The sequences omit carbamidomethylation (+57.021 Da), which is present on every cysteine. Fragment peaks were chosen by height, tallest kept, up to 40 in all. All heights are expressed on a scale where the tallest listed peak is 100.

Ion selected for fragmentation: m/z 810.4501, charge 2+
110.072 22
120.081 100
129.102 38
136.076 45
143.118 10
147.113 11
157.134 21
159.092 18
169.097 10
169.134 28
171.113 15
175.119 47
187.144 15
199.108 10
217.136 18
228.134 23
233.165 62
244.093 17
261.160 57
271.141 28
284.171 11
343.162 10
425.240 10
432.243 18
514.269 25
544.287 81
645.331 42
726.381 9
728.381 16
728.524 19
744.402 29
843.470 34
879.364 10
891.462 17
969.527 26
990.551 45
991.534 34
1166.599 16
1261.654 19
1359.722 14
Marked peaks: 110.072 (immonium H), 120.081 (immonium F), 129.102 (y1-H2O), 136.076 (immonium Y), 147.113 (y1), 171.113 (internal TP-CO), 199.108 (internal TP), 233.165 (a2), 261.160 (b2), 271.141 (internal VGN), 284.171 (y2), 514.269 (b5-NH3), 544.287 (y4), 645.331 (y5), 744.402 (y6), 843.470 (y7)
Candidate: LFVGNVFVVTPYHK
Confidence: 99%
Elemental formula: C80H118N18O18
Calculated mass: 1618.8871 Da
Error: -0.9 ppm
Protein match: Adenylosuccinate synthetase (Tb11.02.1120, Q386E7)
Residues: 163-176
Species: Trypanosoma brucei
Precursor neutral mass: 1618.886 Da

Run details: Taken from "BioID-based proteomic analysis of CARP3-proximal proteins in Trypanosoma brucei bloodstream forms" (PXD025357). The sample derives from Trypanosoma brucei. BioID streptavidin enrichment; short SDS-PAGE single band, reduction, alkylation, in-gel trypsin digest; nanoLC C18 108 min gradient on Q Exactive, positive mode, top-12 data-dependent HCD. Experimental condition: material: cells; time: bloodstream form. Digestion of the proteins employed trypsin. Run on Q Exactive. Processing: isotope clusters collapsed and converted to charge 1; other peaks left as measured.